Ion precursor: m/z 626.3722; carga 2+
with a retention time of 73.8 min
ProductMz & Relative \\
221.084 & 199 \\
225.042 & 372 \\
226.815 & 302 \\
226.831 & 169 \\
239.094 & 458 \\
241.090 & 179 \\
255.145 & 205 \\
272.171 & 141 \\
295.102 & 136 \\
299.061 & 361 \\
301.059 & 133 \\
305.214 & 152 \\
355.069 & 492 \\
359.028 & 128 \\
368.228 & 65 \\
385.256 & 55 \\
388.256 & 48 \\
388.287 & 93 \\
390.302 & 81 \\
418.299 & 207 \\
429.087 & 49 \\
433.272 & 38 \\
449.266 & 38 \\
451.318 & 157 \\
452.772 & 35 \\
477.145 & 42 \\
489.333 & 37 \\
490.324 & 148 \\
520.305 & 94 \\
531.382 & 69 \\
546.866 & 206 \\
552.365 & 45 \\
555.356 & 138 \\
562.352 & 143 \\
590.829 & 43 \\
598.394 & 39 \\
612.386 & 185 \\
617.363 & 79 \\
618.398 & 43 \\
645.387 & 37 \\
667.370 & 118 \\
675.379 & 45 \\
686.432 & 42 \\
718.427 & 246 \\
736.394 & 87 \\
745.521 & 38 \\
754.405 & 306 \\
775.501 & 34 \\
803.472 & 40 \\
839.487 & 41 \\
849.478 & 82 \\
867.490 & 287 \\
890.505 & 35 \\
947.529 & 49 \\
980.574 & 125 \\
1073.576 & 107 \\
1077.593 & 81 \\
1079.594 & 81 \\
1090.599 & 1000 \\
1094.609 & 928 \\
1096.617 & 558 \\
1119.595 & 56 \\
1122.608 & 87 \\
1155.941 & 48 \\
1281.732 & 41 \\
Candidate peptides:
- [+304.2071]-GSAFSLLPR	almost certain, 99%
Molecular formula: C51[13C]7H95N13[15N]2O15
Theoretical neutral mass: 1250.7308 Da
Mass error: -0.7 ppm
Matched intensity: 19%
Bond coverage: 7 of 8
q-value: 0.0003
Protein: Sugar ABC transporter, ATP-binding protein (rbsA, Q6MQM1)
Taxon: Bdellovibrio bacteriovorus
Neutral mass: 1250.730 Da
Assignments:
y2 272.171
y3 385.256
y7 803.472
y8 890.505
b2 449.266
b3 520.305
b4 667.370
b5 754.405
b6 867.490
b7 980.574
y2-NH3 255.145
y3-NH3 368.228
b5-H2O 736.394
b6-H2O 849.478
p-H2O++ 617.363
tag ion 305.214

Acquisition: organism=Bdellovibrio bacteriovorus HD100. Experimental condition: strain: HD100 and K-12 MG1655; material: cell pellet; genotype: wild type; medium: Ca/HEPES buffer. Proteins were subjected to digestion with trypsin. Spectrometer: Orbitrap Fusion Lumos.